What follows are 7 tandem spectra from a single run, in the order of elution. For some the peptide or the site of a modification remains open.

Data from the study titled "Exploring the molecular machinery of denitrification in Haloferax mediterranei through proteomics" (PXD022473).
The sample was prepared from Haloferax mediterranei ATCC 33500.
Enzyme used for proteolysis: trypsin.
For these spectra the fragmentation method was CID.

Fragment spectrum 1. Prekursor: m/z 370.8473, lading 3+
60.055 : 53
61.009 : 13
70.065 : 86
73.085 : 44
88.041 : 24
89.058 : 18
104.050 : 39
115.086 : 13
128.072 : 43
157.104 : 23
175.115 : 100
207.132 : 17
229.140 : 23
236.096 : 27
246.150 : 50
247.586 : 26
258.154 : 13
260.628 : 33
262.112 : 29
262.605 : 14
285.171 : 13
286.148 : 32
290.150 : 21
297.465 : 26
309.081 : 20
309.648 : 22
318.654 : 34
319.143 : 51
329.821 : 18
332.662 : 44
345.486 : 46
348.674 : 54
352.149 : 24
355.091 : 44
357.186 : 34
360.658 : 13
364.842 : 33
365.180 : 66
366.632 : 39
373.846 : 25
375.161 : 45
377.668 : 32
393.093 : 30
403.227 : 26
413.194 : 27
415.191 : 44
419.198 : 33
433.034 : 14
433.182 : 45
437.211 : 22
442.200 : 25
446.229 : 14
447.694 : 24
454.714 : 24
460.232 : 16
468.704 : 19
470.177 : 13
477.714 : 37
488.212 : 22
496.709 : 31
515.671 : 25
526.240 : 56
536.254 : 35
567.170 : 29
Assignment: unknown

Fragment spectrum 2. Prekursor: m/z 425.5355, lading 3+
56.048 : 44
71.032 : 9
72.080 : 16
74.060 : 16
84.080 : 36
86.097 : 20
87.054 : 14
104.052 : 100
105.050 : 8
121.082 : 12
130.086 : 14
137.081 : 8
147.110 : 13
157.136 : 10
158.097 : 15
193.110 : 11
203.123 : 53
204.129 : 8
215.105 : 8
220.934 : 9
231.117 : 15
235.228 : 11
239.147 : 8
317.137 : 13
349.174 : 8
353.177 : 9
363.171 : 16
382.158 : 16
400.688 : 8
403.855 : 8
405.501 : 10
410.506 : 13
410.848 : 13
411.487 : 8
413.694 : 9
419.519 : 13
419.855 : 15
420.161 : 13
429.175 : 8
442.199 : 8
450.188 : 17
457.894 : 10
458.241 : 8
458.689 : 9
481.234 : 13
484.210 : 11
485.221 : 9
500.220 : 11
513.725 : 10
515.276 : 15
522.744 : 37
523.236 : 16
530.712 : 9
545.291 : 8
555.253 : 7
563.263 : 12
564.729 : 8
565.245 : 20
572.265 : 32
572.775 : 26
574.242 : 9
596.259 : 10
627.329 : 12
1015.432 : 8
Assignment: no confident match

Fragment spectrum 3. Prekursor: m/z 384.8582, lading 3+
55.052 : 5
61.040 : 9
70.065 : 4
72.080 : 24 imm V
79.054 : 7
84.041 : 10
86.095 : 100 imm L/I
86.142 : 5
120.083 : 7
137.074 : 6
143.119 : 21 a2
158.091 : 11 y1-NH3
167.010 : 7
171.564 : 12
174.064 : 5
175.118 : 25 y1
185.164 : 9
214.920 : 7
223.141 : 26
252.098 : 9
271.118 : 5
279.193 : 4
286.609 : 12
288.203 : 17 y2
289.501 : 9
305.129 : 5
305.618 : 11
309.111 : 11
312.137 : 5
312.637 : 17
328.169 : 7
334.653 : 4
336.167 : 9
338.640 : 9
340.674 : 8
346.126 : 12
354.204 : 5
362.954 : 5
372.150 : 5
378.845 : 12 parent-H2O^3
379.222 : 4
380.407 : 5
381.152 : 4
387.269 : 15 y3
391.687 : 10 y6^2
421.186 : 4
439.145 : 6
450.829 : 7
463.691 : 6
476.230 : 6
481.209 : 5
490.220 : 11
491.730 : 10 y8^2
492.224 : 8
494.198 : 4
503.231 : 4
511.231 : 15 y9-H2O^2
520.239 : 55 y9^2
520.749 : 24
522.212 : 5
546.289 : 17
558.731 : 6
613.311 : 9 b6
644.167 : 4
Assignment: IGAEIEDVIR, carrying a calcium ion in place of two protons (+37.947 Da) at an undetermined site, probability 0.90
Protein's organism: Haloferax mediterranei

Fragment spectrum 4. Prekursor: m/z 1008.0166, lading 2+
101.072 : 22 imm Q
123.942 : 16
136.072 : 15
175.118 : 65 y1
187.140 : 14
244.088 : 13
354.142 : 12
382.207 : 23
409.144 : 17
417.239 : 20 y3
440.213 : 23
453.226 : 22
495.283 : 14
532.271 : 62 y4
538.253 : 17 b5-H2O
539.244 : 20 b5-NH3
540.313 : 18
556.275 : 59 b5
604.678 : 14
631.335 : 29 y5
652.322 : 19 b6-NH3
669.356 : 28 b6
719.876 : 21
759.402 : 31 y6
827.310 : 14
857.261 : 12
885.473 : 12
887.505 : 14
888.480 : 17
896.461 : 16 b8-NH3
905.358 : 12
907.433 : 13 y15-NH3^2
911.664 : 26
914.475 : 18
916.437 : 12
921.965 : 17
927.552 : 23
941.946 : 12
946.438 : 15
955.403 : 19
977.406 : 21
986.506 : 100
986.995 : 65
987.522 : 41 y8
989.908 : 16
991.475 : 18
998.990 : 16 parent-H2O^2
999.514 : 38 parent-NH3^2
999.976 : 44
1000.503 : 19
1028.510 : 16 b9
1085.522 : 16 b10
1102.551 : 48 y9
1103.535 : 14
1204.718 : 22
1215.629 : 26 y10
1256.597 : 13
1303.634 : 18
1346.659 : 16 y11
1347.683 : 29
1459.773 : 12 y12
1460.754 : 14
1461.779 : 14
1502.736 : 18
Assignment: LAQNELMLDGK(+43.01)QVDLER, probability 0.75

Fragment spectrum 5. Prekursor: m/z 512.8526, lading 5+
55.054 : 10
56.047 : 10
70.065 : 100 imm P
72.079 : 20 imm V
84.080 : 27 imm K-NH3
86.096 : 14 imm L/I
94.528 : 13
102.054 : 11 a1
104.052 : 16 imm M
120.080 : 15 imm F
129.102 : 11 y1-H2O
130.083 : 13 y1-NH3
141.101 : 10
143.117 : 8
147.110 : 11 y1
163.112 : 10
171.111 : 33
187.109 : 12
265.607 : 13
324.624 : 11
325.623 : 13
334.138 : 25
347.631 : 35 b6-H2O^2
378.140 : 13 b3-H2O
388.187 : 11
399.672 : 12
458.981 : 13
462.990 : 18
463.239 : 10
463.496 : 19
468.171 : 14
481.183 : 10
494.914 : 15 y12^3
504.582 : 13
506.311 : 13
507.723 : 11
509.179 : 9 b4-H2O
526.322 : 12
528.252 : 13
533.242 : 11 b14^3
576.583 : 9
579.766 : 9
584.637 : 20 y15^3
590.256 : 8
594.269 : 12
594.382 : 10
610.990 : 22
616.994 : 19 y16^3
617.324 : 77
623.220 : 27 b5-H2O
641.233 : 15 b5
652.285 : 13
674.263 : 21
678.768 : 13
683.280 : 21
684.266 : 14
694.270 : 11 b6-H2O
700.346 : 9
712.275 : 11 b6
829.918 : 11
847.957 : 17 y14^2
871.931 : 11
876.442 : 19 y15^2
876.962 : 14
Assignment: EEHMNAPGLVIRPDEVQEALFK plus a potassium ion in place of a proton (+37.956 Da), site not determined, probability 0.40

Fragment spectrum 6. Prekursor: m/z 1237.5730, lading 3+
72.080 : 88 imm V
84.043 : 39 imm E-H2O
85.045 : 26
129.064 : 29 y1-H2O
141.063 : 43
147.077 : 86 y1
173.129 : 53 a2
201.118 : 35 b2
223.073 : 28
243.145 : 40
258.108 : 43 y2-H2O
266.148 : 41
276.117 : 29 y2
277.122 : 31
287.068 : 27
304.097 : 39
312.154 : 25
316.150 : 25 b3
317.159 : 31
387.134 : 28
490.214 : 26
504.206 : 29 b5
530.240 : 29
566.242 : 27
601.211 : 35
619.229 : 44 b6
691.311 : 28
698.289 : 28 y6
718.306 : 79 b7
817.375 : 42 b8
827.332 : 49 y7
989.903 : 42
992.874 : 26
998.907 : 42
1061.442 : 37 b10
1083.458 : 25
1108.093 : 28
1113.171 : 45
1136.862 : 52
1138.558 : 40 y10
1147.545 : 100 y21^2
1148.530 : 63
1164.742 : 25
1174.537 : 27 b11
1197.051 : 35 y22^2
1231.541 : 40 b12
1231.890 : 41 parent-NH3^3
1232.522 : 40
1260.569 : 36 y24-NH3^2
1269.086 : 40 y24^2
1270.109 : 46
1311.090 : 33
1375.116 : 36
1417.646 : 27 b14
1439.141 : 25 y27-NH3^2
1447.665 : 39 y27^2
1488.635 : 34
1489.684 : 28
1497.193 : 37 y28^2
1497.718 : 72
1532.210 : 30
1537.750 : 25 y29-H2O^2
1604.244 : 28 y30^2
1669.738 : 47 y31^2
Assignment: VTDGMDVVEDIGSVPTDSNDKPVSDVVLESVDVEQ, carrying a sodium ion in place of a proton (+21.982 Da) at an undetermined site, probability 0.40

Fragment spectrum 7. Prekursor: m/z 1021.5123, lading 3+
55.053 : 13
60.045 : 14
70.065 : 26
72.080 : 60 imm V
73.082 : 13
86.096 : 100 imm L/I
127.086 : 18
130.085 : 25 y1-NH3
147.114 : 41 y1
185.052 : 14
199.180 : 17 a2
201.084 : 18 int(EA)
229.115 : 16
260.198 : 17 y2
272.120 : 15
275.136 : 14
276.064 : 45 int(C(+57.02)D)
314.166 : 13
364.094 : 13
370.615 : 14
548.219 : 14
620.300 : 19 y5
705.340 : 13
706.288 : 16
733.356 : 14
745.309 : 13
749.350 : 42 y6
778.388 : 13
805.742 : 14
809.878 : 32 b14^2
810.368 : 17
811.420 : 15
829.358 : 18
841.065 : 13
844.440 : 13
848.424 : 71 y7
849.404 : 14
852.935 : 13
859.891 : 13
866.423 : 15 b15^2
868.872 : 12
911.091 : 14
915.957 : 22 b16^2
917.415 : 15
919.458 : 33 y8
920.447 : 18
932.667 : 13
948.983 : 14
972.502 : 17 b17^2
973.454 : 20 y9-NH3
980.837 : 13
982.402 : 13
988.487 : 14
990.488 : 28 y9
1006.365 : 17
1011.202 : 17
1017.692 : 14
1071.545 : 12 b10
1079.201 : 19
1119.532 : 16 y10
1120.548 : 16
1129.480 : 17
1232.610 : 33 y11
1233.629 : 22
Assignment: ILGTTDLEDLTK(+43.01)C(+57.02)DLVIEAAVENMDIK, probability 0.15; else (+43.01)-ILGTTDLEDLTKC(+57.02)DLVIEAAVENMDIK, probability 0.15